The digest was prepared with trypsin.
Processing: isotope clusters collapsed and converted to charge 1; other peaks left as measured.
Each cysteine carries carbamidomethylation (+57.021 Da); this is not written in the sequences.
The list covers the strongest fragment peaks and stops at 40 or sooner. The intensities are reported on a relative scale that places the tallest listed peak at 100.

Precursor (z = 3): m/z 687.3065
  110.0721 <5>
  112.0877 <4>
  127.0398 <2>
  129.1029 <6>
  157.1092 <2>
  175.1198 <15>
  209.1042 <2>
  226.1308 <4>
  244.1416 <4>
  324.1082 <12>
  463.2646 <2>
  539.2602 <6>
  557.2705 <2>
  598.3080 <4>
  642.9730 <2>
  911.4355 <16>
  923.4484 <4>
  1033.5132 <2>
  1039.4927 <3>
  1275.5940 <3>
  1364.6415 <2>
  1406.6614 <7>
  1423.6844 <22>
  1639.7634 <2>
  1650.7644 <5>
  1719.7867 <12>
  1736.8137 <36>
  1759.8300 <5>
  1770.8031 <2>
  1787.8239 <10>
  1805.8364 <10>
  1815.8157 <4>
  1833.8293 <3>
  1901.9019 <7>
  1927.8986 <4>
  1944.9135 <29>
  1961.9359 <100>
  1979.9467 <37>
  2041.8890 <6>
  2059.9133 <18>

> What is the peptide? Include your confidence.
RS(ph)PTDNNRQPSEQASHR
Estimated confidence: 99%

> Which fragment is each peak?
110.0721: imm. H, 112.0877: imm. R-NH3, 157.1092: y(1)-H2O, 175.1198: y(1), 226.1308: b(2)-H3PO4, 324.1082: b(2), 539.2602: b(5)-H3PO4, 598.3080: y(5), 911.4355: y(8), 923.4484: b(8)-H3PO4, 1039.4927: y(9), 1364.6415: b(12)-H3PO4, 1406.6614: y(12)-NH3, 1423.6844: y(12), 1639.7634: y(14), 1650.7644: b(15)-H3PO4, 1719.7867: y(15)-NH3, 1736.8137: y(15), 1787.8239: b(16)-H3PO4, 1805.8364: y(16)-H3PO4, 2059.9133: precursor